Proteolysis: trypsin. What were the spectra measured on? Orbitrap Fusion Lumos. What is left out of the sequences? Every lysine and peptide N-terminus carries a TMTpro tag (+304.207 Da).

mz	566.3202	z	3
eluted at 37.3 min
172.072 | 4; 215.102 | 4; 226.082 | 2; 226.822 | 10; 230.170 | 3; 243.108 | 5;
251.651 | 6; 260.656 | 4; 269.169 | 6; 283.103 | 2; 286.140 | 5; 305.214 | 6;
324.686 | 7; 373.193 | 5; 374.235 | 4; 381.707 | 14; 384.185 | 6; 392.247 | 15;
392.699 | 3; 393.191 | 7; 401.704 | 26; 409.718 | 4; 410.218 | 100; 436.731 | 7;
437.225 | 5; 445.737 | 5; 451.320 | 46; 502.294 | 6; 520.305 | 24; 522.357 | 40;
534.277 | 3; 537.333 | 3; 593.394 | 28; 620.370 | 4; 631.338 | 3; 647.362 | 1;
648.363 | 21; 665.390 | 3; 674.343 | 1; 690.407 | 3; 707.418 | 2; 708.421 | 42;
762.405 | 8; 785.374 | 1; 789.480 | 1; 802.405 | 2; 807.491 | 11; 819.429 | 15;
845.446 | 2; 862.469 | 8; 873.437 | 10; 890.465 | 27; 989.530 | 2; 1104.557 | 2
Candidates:
#1 SQQNGAVDAAK | high, 99%
Calculated monoisotopic mass: 1695.9401 Da; Error: -0.8 ppm; Matched intensity: 58%; Measured neutral mass: 1695.939 Da; Order not fixed by the main ion series: none
Peak assignments: 451.320 y1 | 522.357 y2 | 593.394 y3 | 708.421 y4 | 807.491 y5 | 392.247 b1 | 520.305 b2 | 648.363 b3 | 762.405 b4 | 819.429 b5 | 890.465 b6 | 989.530 b7 | 1104.557 b8 | 690.407 y4-H2O | 789.480 y5-H2O | 502.294 b2-H2O | 631.338 b3-NH3 | 802.405 b5-NH3 | 873.437 b6-NH3 | 620.370 a3 | 862.469 a6 | 172.072 internal NG | 215.102 internal VD | 243.108 internal QN | 286.140 internal AVD | 305.214 cleaved tag